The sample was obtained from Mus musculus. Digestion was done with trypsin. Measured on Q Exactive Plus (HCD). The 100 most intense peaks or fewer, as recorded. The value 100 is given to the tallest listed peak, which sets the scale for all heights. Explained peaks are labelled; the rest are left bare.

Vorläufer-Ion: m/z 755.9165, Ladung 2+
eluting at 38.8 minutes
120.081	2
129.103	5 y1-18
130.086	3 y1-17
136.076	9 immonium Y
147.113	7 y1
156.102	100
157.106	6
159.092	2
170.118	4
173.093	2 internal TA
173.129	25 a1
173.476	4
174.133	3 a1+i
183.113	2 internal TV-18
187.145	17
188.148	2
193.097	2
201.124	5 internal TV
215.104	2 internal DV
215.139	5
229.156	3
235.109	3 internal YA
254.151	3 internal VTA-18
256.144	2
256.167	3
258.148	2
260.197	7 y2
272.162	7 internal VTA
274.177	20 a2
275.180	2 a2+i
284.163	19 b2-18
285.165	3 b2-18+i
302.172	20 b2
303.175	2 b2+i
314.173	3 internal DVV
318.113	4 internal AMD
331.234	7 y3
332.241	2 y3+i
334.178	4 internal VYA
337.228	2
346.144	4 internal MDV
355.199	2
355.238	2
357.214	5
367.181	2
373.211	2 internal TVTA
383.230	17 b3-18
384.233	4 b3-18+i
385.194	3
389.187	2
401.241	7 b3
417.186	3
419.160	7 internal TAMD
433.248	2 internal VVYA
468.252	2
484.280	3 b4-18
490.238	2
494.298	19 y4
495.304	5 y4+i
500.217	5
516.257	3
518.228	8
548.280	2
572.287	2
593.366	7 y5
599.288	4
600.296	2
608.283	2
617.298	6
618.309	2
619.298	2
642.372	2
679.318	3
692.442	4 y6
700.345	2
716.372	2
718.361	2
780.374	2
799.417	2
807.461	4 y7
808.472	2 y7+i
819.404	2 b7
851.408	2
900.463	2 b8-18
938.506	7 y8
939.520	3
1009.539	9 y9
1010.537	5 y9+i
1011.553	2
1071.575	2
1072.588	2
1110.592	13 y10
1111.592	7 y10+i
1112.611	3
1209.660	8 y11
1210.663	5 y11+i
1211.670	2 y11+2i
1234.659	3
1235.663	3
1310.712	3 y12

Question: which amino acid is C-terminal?
Lysine (K).

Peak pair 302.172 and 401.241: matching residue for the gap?
Gap of 99.069 observed, consistent with residue mass 99.068 for valine (V).

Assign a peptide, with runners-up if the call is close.
#1 K[+72.0211]TVTAMDVVYALK (90%)

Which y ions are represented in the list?
y1, y2, y3, y4, y5, y6, y7, y8, y9, y10, y11 and y12.

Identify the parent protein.
Histone H4 (H4c1, P62806), residues 80 to 92 (not unique: other genes encoding it, 1).